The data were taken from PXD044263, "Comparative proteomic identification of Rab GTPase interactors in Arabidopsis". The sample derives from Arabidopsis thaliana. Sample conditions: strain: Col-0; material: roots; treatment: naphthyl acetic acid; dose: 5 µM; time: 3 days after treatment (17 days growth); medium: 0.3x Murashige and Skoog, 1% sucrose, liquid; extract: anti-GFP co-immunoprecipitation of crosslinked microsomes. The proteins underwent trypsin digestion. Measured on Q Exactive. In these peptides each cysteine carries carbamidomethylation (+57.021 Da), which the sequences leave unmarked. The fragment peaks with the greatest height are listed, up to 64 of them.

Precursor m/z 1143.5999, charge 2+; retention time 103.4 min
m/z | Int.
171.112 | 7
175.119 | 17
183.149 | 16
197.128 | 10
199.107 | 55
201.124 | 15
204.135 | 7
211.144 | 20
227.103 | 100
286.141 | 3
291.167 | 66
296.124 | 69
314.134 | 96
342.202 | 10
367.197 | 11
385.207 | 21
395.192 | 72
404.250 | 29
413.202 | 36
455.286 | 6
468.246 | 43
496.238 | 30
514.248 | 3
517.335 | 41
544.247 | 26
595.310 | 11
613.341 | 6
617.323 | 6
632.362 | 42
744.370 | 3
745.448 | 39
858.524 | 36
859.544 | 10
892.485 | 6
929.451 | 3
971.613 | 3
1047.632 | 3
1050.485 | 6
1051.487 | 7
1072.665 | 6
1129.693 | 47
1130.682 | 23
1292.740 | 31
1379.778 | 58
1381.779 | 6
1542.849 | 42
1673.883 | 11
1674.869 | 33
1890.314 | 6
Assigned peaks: y2+ +GK at 204.135, y3+ +S at 291.167, y4+ +L at 404.250, y5+ +L at 517.335, y6+ +D at 632.362, y7+ +L at 745.448, y8+ +L at 858.524, y9+ +L at 971.613, y10+ +T at 1072.665, y11+ +G at 1129.693, y12+ +Y at 1292.740, y13+ +S at 1379.778, y14+ +Y at 1542.849, y15+ +M at 1673.883, b2+ +VT at 201.124, b5+ +PES at 514.248, b7+ +VM at 744.370, b5-H2O+ at 496.238, b6-H2O+ at 595.310, int(TP-CO) at 171.112, int(TP) at 199.107, int(PE) at 227.103, int(PES-H2O) at 296.124, int(PES) at 314.134, int(LLD) at 342.202, int(PESV) at 413.202, int(LLLD) at 455.286, int(PESVM) at 544.247
Rank 1: VTPESVMYSYGTLLLDLLSGK
How sure: 99%
Alternative assignments: none
Chemical formula: C104H168N22O33S; Calculated mass: 2285.1865 Da; Error: -0.5 ppm; Explained intensity: 74%; Cleavages seen: 16 of 20; Source protein: Serine/threonine-protein kinase BSK7 (BSK7, F4I3M3); Organism: Arabidopsis thaliana; Measured neutral mass: 2285.185 Da